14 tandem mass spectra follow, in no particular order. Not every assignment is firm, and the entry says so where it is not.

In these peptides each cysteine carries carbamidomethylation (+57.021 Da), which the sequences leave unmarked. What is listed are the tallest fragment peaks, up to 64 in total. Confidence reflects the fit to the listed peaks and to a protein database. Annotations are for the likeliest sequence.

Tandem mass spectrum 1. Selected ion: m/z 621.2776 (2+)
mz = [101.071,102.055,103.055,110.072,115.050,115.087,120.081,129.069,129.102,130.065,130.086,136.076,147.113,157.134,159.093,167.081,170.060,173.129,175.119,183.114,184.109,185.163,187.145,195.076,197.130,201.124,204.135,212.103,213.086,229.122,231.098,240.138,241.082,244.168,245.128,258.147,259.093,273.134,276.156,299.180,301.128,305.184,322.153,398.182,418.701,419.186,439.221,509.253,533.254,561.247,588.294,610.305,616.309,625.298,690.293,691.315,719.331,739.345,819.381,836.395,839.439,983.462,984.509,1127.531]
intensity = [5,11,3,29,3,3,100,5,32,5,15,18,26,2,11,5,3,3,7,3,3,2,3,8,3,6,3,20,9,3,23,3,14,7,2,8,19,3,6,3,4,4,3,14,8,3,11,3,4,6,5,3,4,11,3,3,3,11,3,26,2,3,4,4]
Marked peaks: 147.113 (y1 +K), 276.156 (y2 +E), 439.221 (y3 +Y), 625.298 (y4 +W), 739.345 (y5 +N), 836.395 (y6 +P), 418.701 (y6++), 983.462 (y7 +F), 259.093 (b2 +EE), 129.102 (y1-H2O), 130.086 (y1-NH3), 258.147 (y2-H2O), 241.082 (b2-H2O), 102.055 (a1), 231.098 (a2), 184.109 (PN-CO internal), 212.103 (PN internal), 245.128 (FP internal), 273.134 (NW-CO internal), 301.128 (NW internal), 398.182 (PNW internal), 561.247 (PNWY internal), 690.293 (PNWYE internal), 120.081 (immonium F), 136.076 (immonium Y), 159.093 (immonium W)
Candidate: EEFPNWYEK (confidence 0.99)
Formula: C59H76N12O18
Error: +0.5 ppm
Protein: Tyrosine-protein kinase BAZ1B (Baz1b, A6J0E2)
Location: 78-86
Species: Rattus norvegicus

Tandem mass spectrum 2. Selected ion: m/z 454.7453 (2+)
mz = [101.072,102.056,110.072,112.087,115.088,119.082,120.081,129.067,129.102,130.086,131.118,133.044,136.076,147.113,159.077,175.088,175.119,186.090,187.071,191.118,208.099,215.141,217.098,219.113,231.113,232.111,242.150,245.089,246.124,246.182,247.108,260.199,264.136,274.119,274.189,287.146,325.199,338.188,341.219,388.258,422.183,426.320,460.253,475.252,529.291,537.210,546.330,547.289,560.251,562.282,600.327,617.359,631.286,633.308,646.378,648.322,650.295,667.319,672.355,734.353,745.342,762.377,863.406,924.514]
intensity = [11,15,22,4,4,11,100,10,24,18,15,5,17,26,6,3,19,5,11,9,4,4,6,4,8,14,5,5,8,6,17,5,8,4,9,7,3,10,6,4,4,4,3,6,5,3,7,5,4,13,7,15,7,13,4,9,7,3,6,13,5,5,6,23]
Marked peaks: 147.113 (y1 +K), 260.199 (y2 +L), 388.258 (y4 +GA), 546.330 (y6 +GT), 617.359 (y7 +A), 762.377 (b8), 129.102 (y1-H2O), 130.086 (y1-NH3), 529.291 (y6-NH3), 600.327 (y7-NH3), 274.119 (b2-H2O), 560.251 (b6-H2O), 631.286 (b7-H2O), 745.342 (b8-NH3), 101.072 (a1), 264.136 (a2), 242.150 (GAL internal), 136.076 (immonium Y)
Candidate: QYAGTGALK (confidence 0.85)
Formula: C40H65N11O13
Error: -0.3 ppm
Protein: Phosphatidylinositol-3-phosphatase SAC1 (Sacm1l, Q9ES21)
Location: 448-456
Species: Rattus norvegicus

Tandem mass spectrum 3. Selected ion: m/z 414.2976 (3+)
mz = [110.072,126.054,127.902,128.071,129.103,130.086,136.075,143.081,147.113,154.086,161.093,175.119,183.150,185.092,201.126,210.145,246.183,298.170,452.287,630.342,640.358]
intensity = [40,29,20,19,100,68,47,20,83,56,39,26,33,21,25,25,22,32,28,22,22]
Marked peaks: nothing assigned
Candidate: not identified

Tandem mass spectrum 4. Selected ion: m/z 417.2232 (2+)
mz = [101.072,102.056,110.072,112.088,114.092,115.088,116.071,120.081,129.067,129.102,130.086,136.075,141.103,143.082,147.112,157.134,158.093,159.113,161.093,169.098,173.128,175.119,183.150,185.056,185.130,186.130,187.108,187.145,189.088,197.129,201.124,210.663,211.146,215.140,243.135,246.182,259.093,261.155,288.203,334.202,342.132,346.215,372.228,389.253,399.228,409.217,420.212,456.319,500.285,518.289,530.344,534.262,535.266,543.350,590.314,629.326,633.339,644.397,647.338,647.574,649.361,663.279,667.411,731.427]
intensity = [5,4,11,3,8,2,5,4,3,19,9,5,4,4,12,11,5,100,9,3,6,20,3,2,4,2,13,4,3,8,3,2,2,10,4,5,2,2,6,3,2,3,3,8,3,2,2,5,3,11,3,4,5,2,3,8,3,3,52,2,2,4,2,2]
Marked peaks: 175.119 (y1 +R), 288.203 (y2 +L), 389.253 (y3 +T), 518.289 (y4 +E), 647.338 (y5 +E), 187.108 (b2 +SV), 158.093 (y1-NH3), 372.228 (y3-NH3), 500.285 (y4-H2O), 629.326 (y5-H2O), 169.098 (b2-H2O), 159.113 (a2), 187.145 (TL-CO internal), 197.129 (TL-H2O internal), 215.140 (TL internal), 259.093 (EE internal), 102.056 (immonium E), 112.088 (immonium R-NH3)
Candidate: SVEETLR (confidence 0.90)
Formula: C34H60N10O14
Error: +3.4 ppm
Protein: Thioredoxin-dependent peroxide reductase, mitochondrial (Prdx3, A0A8I5ZMG4)
Location: 223-229
Species: Rattus norvegicus

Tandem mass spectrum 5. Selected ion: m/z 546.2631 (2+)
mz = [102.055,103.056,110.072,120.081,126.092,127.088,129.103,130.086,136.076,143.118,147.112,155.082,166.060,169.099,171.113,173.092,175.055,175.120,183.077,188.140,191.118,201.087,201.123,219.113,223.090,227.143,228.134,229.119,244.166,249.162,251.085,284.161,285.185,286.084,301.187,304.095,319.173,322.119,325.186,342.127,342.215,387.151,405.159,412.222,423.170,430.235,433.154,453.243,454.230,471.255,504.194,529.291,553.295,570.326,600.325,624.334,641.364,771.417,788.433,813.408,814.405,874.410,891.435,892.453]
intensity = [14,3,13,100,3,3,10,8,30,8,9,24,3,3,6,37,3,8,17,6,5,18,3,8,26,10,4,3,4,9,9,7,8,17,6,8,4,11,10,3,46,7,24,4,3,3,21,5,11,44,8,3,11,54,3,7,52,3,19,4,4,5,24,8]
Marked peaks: nothing assigned
Candidate: unknown

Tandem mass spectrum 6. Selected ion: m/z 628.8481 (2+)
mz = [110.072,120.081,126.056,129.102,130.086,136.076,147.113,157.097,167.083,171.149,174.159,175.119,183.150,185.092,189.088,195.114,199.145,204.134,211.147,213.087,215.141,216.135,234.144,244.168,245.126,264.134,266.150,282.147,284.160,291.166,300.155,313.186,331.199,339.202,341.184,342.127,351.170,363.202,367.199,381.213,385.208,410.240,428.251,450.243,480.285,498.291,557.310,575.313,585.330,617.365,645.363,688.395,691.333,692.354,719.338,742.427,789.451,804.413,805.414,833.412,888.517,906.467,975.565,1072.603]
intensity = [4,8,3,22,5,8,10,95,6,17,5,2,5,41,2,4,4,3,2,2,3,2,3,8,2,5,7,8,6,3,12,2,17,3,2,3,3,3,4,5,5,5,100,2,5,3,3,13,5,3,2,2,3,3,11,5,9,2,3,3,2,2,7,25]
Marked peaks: nothing assigned
Candidate: unidentified

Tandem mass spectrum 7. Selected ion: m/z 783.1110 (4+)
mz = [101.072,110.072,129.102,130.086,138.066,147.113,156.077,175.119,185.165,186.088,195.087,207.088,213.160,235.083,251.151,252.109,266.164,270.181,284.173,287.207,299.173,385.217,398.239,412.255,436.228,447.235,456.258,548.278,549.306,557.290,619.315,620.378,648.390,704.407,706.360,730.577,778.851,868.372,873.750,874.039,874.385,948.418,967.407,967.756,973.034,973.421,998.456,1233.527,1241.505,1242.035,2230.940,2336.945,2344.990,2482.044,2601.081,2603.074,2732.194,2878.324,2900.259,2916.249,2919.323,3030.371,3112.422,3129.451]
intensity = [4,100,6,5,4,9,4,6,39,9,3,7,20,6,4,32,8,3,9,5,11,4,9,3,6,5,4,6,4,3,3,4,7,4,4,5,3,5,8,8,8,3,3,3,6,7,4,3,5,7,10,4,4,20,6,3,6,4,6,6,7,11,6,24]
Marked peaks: nothing assigned
Candidate: no confident match

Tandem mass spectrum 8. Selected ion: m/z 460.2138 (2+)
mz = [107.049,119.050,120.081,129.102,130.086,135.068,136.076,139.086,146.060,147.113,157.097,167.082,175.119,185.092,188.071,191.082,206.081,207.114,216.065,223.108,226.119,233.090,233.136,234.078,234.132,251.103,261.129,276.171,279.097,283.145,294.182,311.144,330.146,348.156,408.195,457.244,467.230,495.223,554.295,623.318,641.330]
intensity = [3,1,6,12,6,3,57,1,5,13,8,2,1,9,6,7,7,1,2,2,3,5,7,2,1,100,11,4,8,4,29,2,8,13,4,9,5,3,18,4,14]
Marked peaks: 147.113 (y1 +K), 294.182 (y2 +F), 457.244 (y3 +Y), 554.295 (y4 +P), 641.330 (y5 +S), 279.097 (b2 +DY), 129.102 (y1-H2O), 130.086 (y1-NH3), 276.171 (y2-H2O), 623.318 (y5-H2O), 251.103 (a2), 157.097 (SP-CO internal), 167.082 (SP-H2O internal), 185.092 (SP internal), 330.146 (YSP-H2O internal), 348.156 (YSP internal), 408.195 (PYF internal), 495.223 (SPYF internal), 120.081 (immonium F), 136.076 (immonium Y)
Candidate: DYSPYFK (confidence 0.90)
Formula: C45H58N8O13
Error: +0.8 ppm

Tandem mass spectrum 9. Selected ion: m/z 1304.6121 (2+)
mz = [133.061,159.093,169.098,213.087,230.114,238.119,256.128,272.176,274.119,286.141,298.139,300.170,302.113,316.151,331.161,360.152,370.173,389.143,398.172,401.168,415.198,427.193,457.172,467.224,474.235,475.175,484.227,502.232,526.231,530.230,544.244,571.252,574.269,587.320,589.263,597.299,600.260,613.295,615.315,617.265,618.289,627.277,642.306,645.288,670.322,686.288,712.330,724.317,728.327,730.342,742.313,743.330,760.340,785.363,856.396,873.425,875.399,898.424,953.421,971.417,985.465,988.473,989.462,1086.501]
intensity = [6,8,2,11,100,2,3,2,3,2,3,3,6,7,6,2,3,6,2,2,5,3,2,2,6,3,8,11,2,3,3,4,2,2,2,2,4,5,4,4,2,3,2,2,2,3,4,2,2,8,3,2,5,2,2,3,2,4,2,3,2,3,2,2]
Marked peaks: 467.224 (b4), 712.330 (b7 +GTS), 856.396 (b9 +SG)
Candidate: (pyro)-QQVQGTSSGLDAQGEAPEVPEDARR (confidence 0.40)

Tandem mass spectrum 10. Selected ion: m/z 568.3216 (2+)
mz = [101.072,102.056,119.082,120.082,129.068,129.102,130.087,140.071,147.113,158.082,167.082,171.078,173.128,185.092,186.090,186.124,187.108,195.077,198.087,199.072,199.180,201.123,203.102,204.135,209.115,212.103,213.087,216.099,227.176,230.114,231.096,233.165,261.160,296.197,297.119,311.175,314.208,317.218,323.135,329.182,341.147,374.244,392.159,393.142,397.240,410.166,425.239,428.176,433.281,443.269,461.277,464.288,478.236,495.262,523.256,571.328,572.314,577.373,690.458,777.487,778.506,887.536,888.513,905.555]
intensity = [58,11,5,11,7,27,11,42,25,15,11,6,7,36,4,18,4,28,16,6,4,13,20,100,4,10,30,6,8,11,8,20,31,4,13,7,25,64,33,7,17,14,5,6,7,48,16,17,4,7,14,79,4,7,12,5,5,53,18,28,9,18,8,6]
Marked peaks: 147.113 (y1 +K), 204.135 (y2 +G), 461.277 (y4 +EK), 261.160 (b2 +LF), 129.102 (y1-H2O), 130.087 (y1-NH3), 186.124 (y2-H2O), 187.108 (y2-NH3), 233.165 (a2), 102.056 (immonium E), 120.082 (immonium F)
Candidate: LFVDSLEKGK (confidence 0.65)

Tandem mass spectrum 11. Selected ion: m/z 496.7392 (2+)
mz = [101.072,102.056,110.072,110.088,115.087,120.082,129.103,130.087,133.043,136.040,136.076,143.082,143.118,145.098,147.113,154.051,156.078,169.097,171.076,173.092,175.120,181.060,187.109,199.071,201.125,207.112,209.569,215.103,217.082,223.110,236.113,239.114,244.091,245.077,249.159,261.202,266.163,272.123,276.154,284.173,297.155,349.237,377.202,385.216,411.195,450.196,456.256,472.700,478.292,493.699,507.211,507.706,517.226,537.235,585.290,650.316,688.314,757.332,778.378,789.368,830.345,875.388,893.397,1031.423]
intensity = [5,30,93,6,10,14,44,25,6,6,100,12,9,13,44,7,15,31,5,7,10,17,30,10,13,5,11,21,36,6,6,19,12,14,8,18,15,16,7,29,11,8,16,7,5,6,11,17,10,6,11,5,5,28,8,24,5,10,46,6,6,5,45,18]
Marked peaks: nothing assigned
Candidate: no confident match

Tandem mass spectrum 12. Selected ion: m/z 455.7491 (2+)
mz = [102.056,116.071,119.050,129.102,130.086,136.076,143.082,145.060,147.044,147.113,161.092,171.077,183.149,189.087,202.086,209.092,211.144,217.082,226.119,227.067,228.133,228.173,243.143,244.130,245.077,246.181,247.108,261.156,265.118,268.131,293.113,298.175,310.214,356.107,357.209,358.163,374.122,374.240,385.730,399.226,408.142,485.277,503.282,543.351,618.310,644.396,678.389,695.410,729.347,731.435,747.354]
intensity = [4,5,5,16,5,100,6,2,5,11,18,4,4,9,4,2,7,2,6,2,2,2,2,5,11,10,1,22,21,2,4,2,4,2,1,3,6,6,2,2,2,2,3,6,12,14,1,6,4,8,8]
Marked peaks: nothing assigned
Candidate: none found

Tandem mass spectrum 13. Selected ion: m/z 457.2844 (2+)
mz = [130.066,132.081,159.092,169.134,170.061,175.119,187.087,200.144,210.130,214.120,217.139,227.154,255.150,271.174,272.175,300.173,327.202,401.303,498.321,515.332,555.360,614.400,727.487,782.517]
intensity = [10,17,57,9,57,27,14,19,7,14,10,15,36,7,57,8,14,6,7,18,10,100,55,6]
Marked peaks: 175.119 (y1 +R), 515.332 (y4 +NLI), 614.400 (y5 +V), 727.487 (y6 +I), 300.173 (b2 +WI), 271.174 (y2-NH3), 272.175 (a2), 214.120 (VN internal), 327.202 (IVN internal), 159.092 (immonium W)
Candidate: WIVNLIR (confidence 0.80)

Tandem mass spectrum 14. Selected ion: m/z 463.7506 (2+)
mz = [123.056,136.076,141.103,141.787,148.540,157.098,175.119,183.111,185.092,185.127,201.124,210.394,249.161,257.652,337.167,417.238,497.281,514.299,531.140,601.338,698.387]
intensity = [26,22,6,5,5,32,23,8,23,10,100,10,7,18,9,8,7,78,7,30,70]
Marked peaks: nothing assigned
Candidate: not identified

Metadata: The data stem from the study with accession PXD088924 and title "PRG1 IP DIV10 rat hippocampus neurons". This sample is of Rattus norvegicus origin. Cleavage enzyme: trypsin. Instrument | Q Exactive HF-X. Note that fragments of known charge are reported as if singly charged.